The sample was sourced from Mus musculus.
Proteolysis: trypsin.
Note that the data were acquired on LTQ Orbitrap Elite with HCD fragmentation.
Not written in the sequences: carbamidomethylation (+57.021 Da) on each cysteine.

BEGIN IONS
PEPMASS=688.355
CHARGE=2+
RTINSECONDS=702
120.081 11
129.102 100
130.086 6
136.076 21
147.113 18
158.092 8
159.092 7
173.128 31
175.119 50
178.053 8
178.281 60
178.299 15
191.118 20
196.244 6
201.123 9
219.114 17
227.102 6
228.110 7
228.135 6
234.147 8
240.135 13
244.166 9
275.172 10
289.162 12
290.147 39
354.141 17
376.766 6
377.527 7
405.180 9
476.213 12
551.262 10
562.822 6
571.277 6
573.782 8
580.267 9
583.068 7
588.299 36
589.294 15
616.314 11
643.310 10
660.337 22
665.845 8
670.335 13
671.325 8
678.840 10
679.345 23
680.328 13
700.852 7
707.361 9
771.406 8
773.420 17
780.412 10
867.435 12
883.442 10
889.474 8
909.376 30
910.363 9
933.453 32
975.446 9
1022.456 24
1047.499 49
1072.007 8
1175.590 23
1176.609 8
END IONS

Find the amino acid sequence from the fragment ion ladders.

Precursor neutral mass is 1374.695 Da (m/z 688.355, charge state 2+).

Stepping through the y ions from the C-terminus, beginning from water plus a proton (19.018):
y1 175.119: +156.101 = R
y2 290.147: +115.028 = D
y3 405.180: +115.033 = D
y4 476.213: +71.033 = A
y5 589.294: +113.081 = L/I
y6 660.337: +71.043 = A
y7 773.420: +113.083 = L/I
y8 933.453: +160.033 = C(+57.02)
y9 1047.499: +114.046 = N
y10 1175.590: +128.091 = K
The whole peptide (MH+) lies 200.11 above the last y ion, matching a gap consistent with L/I + S, or T + V

So far the sequence reads [200.11]KNCLALADDR, with masses in place of the unread parts. I and L are not distinguished.

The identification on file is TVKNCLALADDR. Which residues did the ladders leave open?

The gap of 200.11 is TV, calculated 200.116.
Whole peptide: calculated 1374.693 Da, measured 1374.695.

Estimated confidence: 0.99
Annotated peaks: 175.119 y1, 1047.499 y9, 290.147 y2, 588.299 y10++, 933.453 y8, 173.128 a2, 679.345 p-H2O++, 1175.590 y10, 660.337 y6, 773.420 y7, 589.294 y5, 476.213 y4, 643.310 y6-NH3, 201.123 b2, 405.180 y3, 158.092 y1-NH3, 571.277 y5-H2O